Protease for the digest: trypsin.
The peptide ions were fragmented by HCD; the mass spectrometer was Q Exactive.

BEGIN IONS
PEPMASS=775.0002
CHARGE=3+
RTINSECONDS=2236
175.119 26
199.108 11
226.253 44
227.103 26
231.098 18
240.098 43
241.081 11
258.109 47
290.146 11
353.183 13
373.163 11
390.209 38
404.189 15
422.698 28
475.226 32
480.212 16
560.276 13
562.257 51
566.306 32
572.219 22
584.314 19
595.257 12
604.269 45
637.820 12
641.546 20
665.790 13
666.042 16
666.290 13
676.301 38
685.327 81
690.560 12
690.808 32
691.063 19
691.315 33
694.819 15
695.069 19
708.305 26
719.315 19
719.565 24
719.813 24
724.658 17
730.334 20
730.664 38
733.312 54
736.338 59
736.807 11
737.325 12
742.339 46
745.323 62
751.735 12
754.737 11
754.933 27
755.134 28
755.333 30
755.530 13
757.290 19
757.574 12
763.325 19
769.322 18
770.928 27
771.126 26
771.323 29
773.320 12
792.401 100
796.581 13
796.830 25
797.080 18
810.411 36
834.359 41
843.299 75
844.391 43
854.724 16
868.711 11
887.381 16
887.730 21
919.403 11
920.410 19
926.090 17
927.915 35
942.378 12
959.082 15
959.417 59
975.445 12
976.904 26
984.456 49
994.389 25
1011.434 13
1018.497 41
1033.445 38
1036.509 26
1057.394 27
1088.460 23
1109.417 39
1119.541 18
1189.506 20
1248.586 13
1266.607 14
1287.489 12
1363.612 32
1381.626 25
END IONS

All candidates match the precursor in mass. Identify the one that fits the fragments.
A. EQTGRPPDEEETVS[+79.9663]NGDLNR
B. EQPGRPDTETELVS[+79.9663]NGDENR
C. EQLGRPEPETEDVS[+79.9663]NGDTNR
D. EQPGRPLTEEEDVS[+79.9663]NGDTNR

Candidate C. b and y ions with a match: 3 for A, 3 for B, 17 for C and 12 for D.

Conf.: near certain
Fragment matches: 175.12 (y1); 199.11 (int. PE-CO); 227.10 (int. PE); 231.10 (int. ET); 240.10 (b2-H2O); 241.08 (b2-NH3); 258.11 (b2); 353.18 (b3-H2O); 373.16 (y7-H3PO4++); 390.21 (y3); 422.70 (y8-H3PO4++); 480.21 (y9-H3PO4++); 560.28 (b10-H2O++); 562.26 (y5); 566.31 (b5-H2O); 572.22 (int. PETED); 584.31 (b5); 595.26 (y11-H3PO4++); 676.30 (y6); 691.32 (b12++); 708.31 (y13-H3PO4++); 742.34 (precursor-H3PO4+++); 745.32 (y7-H3PO4); 757.29 (y13++); 769.32 (precursor-NH3+++); 792.40 (b7-H2O); 810.41 (b7); 843.30 (y7); 844.39 (y8-H3PO4); 927.92 (y17-H3PO4++); 959.42 (y9-H3PO4); 976.90 (y17++); 984.46 (y18-H3PO4++); 1018.50 (b9-H2O); 1033.45 (y18++); 1036.51 (b9); 1057.39 (y9); 1088.46 (y10-H3PO4); 1119.54 (b10-H2O); 1189.51 (y11-H3PO4); 1248.59 (b11-H2O); 1266.61 (b11); 1287.49 (y11); 1363.61 (b12-H2O); 1381.63 (b12)